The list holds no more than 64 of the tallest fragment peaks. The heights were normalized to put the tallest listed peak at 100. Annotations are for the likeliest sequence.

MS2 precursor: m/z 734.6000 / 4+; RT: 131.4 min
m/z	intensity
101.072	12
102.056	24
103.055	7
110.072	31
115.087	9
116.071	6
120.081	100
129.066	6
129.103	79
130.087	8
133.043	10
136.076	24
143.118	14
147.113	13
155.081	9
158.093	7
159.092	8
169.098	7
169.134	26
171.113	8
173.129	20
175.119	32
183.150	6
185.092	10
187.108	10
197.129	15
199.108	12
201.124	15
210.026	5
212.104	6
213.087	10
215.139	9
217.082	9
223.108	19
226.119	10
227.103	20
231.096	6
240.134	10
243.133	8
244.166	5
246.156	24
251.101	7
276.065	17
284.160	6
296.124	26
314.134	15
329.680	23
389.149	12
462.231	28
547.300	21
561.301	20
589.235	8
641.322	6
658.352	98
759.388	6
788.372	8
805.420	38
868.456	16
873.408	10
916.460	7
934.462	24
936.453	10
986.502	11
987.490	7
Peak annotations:
y1 175.119
y2 246.156
y4 462.231
y5 561.301
y6 658.352
y6^2 329.680
y7 805.420
y8 934.462
b2 276.065
b3 389.149
b7 873.408
b8 986.502
y1-17 158.093
y4-17^2 223.108
y6-17 641.322
y8-18 916.460
a1 133.043
internal AP 169.098
internal PV-28 169.134
internal SI-28 173.129
internal VS 187.108
internal PV 197.129
internal PE-28 199.108
internal SI 201.124
internal IE-28 215.139
internal ES 217.082
internal PE 227.103
internal IE 243.133
internal PVS 284.160
internal PES-18 296.124
internal PES 314.134
imm. E 102.056
imm. F 120.081
Putative peptide: C(cam)DLKENLLKDN(deam)C(cam)APESIEFPVSEAR
Assignment confidence: fairly confident
Modifications: carbamidomethylation on C1, deamidation on N11 and carbamidomethylation on C12 | Elemental formula: C124H199N33O45S2 | Cleavages seen: 11 of 24 | Source protein: Integrin beta-3 (ITGB3, P05106) | Protein positions: 64-88 | Protein's organism: Homo sapiens | Order not shown by the fragments: C1-D2, K4-L7, K9-I17, S22-E23

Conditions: Organism(s): Homo sapiens. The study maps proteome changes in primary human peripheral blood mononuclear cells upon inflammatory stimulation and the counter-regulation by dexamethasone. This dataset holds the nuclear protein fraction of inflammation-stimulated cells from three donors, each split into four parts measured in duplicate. Experimental condition: material: peripheral blood mononuclear cells; treatment: inflammatory stimulation; extract: nuclear proteins; method: Q Exactive LC-MS/MS. Digestion was done with trypsin. Peptide fragmentation: HCD.